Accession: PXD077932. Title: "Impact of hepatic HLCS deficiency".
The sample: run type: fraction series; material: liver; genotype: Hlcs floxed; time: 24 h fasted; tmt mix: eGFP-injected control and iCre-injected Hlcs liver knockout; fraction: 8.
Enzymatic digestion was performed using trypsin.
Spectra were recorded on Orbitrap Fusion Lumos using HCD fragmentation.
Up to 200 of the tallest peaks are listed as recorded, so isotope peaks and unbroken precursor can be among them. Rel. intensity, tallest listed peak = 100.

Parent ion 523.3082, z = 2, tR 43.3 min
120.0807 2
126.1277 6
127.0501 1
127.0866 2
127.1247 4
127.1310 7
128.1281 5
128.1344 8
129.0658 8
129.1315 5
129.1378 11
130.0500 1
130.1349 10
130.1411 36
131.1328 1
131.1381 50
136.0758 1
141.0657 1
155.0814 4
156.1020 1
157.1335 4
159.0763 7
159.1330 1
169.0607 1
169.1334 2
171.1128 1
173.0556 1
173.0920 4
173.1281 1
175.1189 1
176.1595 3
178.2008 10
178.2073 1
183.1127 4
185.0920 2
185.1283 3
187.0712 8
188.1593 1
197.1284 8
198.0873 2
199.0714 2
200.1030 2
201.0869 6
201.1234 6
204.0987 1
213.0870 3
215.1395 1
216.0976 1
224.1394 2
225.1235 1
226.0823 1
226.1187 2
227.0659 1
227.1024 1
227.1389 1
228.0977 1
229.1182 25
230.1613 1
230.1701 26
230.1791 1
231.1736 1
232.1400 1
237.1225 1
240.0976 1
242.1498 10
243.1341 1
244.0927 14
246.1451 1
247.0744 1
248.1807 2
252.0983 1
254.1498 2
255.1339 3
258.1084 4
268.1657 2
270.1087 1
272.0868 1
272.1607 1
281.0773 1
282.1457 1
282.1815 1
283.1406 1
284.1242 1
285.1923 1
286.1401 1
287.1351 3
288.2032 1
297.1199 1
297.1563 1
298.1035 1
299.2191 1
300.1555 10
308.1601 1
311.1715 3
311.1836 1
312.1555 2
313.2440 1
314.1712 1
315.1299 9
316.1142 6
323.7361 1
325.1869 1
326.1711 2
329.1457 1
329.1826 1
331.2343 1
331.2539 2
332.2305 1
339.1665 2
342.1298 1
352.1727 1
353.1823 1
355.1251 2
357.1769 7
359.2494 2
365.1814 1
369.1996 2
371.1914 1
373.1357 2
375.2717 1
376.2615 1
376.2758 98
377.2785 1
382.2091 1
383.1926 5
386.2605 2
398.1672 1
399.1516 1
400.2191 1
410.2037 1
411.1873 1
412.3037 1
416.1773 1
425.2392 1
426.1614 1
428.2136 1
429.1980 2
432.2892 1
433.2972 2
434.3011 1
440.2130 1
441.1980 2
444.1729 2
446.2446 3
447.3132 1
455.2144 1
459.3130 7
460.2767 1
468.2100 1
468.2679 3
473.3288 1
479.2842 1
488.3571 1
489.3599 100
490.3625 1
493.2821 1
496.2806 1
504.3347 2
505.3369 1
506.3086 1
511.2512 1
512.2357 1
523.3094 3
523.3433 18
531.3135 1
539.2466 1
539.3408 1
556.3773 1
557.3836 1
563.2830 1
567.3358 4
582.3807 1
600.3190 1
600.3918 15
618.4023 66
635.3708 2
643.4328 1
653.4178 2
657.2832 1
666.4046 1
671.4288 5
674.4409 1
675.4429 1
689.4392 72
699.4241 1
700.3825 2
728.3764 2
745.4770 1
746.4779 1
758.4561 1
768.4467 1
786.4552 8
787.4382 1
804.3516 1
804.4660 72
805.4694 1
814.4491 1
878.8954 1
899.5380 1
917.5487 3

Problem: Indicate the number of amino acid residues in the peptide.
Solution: It contains 7 residues.

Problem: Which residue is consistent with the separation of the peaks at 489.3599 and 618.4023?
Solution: Here the gap is 129.0424, a match for glutamate (E) with its residue mass of 129.0426.

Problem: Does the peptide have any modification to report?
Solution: Yes, it has a TMT 6/10/11-plex tag on K7.

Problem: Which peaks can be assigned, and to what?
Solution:
tag reporter 126.1277
tag reporter 127.1247
tag reporter 127.1310
tag reporter 128.1281
tag reporter 128.1344
tag reporter 129.1315
tag reporter 129.1378
tag reporter 130.1349
tag reporter 130.1411
tag reporter 131.1328
tag reporter 131.1381
int. DA-28 159.0763
int. AE-28 173.0920
int. DA 187.0712
int. AE 201.0869
int. LD-28 201.1234
int. EI-28 215.1395
b2-18 224.1394
b2-17 225.1235
int. LD 229.1182
intact tag 230.1701
intact tag+i 231.1736
b2 242.1498
int. EI 243.1341
int. DAE-18 298.1035
int. LDA 300.1555
int. AEI 314.1712
int. DAE 316.1142
a3 329.1826
b3-18 339.1665
b3 357.1769
y1-17 359.2494
y1 376.2758
y1+i 377.2785
a4 400.2191
b4-18 410.2037
b4-17 411.1873
b4 428.2136
int. LDAE 429.1980
y2 489.3599
y2+i 490.3625
precursor^2 523.3094
b5-18 539.2466
y3-18 600.3918
y3 618.4023
y4-18 671.4288
y4 689.4392
y5-18 786.4552
y5-17 787.4382
y5 804.4660
y5+i 805.4694
y6-18 899.5380
y6 917.5487

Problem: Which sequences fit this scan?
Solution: QLDAEIK(+229.16)
ID confidence: 99%
Other candidates: none close